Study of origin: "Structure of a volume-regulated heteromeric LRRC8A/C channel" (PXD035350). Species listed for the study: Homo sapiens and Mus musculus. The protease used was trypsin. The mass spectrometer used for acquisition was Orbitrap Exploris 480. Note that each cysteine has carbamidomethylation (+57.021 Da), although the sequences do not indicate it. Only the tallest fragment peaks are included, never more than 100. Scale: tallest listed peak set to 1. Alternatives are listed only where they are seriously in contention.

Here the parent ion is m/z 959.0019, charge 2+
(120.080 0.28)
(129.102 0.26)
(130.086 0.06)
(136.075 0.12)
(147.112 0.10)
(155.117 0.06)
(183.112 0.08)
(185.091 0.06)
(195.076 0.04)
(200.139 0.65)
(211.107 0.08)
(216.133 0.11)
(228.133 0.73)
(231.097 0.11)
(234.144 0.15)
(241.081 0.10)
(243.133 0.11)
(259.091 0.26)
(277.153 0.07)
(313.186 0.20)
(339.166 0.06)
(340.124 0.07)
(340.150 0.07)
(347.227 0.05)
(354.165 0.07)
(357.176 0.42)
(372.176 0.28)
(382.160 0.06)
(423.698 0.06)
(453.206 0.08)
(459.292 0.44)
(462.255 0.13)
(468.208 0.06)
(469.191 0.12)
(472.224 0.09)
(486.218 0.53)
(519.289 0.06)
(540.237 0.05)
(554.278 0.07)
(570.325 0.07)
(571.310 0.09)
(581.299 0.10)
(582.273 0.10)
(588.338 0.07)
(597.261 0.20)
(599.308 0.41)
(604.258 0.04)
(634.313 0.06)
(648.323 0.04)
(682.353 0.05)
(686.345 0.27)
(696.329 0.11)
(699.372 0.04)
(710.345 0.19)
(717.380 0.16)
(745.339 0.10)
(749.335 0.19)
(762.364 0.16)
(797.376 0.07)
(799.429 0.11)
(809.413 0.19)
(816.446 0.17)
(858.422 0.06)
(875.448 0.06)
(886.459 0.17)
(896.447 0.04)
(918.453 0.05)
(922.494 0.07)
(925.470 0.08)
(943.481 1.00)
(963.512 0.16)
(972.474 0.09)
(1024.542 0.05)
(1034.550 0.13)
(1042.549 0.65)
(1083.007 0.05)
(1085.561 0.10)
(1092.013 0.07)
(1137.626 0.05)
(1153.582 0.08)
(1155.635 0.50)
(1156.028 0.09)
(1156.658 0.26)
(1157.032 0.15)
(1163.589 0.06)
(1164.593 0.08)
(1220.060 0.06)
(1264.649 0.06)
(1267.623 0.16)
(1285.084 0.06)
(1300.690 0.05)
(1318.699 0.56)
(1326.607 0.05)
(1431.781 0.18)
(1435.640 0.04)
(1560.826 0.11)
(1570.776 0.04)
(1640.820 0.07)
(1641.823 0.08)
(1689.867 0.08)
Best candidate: NLEELYLVGSLSHDISK
Estimated confidence: confident, 99%
Chemical formula: C85H137N21O29
Mass error: +0.1 ppm
Measured neutral mass: 1915.989 Da
Peak assignments:
- y9, 943.481
- b2, 228.133
- y10, 1042.549
- a2, 200.139
- b4, 486.218
- y11, 1155.635
- b3, 357.176
- b5, 599.308
- LEE internal, 372.176
- y6, 686.345
- EE internal, 259.091
- y1-H2O, 129.102
- y13, 1431.781
- y8, 886.459
- b6, 762.364
- y2, 234.144
- y4, 462.255
- imm(Y), 136.075
- b4-NH3, 469.191
- y2-H2O, 216.133
- y14, 1560.826
- LE internal, 243.133
- y7, 799.429
- EE-CO internal, 231.097
- EE-H2O internal, 241.081
- b6-NH3, 745.339
- y1, 147.112
- b5-NH3, 582.273
- a5, 571.310
- y9-H2O, 925.470
- b2-NH3, 211.107
- y15, 1689.867
- LSHD internal, 453.206
- LY internal, 277.153
- b3-NH3, 340.150
- SHD internal, 340.124
- LEE-H2O internal, 354.165
- b7, 875.448
- b3-H2O, 339.166
- b4-H2O, 468.208
- y1-NH3, 130.086
- b7-NH3, 858.422
- y3, 347.227
- y10-H2O, 1024.542
- y11-H2O, 1137.626
- b14, 1570.776
Probable co-eluting peptide: NGSFWRPPPLNPYLHGMSEEQETEAFVEEPSKK [z=4] - y4 459.292, y5 588.338, y6 717.380, y7 816.446, y8 963.512, y9 1034.550, y10 1163.589